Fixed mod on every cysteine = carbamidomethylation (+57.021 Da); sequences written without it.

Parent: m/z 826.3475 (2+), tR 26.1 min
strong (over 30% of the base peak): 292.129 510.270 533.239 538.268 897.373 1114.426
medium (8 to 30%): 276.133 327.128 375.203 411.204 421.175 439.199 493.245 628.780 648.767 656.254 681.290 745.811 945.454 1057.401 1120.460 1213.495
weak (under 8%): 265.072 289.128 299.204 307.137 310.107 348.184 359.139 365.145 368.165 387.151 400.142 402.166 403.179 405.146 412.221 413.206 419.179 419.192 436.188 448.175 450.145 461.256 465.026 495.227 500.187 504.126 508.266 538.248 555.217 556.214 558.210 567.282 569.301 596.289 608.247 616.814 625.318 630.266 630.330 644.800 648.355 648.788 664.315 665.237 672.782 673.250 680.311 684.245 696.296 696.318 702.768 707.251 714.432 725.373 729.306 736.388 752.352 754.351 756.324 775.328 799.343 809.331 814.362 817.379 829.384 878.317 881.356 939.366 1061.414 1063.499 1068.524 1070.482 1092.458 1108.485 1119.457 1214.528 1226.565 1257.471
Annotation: 307.137 y(2)+ | 436.188 y(3)+ | 533.239 y(4)+ | 696.296 y(5)+ | 897.373 y(7)+ | 1057.401 y(8)+ | 1114.426 y(9)+ | 1213.495 y(10)+ | 292.129 b(3)+ | 439.199 b(4)+ | 538.268 b(5)+ | 1119.457 b(10)+ | 939.366 b(9)-NH3+ | 411.204 a(4)+ | 510.270 a(5)+ | 276.133 int(GAF) | 365.145 int(SNY) | 375.203 int(GAFV)
Ranked matches:
#1 YGAFVGCSNYPECK, probability 99%
PTMs: only the fixed ones
Molecular formula: C72H102N18O23S2
Share of listed intensity explained: 51%
Cleavages seen: 9 of 13
Organism: Brucella abortus
Observed mass: 1650.680 Da

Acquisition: Taxon: Brucella abortus. Sample conditions: material: cell lysate; extract: Strep-tag affinity pull-down of MpcA (MagStrep XT beads). The protease used was trypsin. Measured on timsTOF Pro.